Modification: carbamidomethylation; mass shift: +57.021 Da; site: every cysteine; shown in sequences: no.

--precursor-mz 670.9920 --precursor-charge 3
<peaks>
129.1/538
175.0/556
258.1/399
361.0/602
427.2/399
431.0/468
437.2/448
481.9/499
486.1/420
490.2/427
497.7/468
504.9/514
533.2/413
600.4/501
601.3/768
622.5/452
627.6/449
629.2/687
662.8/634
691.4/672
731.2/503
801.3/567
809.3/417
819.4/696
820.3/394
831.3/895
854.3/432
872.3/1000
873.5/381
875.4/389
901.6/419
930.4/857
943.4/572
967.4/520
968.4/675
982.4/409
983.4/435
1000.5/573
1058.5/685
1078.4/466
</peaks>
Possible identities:
* KAQDSVQDATGTFEKEEK, 0.90
Chemical formula: C84H135N23O34
Error: -0.0 ppm
Explained intensity: 23%
Backbone bonds with an ion: 7 of 17
Neutral mass: 2009.954 Da
Peak assignments:
<peaks>
129.1/538 = y1-H2O
175.0/556 = ?
258.1/399 = ?
361.0/602 = ?
427.2/399 = ?
431.0/468 = ?
437.2/448 = ?
481.9/499 = ?
486.1/420 = ?
490.2/427 = ?
497.7/468 = ?
504.9/514 = ?
533.2/413 = y4
600.4/501 = ?
601.3/768 = ?
622.5/452 = ?
627.6/449 = y11++
629.2/687 = b6
662.8/634 = ?
691.4/672 = ?
731.2/503 = ?
801.3/567 = ?
809.3/417 = y6
819.4/696 = ?
820.3/394 = ?
831.3/895 = ?
854.3/432 = ?
872.3/1000 = b8
873.5/381 = b8 iso1
875.4/389 = ?
901.6/419 = ?
930.4/857 = ?
943.4/572 = b9
967.4/520 = y8
968.4/675 = ?
982.4/409 = ?
983.4/435 = ?
1000.5/573 = ?
1058.5/685 = ?
1078.4/466 = ?
</peaks>

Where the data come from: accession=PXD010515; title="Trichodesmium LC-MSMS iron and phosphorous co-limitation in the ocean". Sample species: Trichodesmium erythraeum IMS101. Recorded for this sample: strain: IMS101. Digestion of the proteins employed trypsin. Data acquired on Orbitrap Fusion. Fragment tolerance: 0.5 m/z.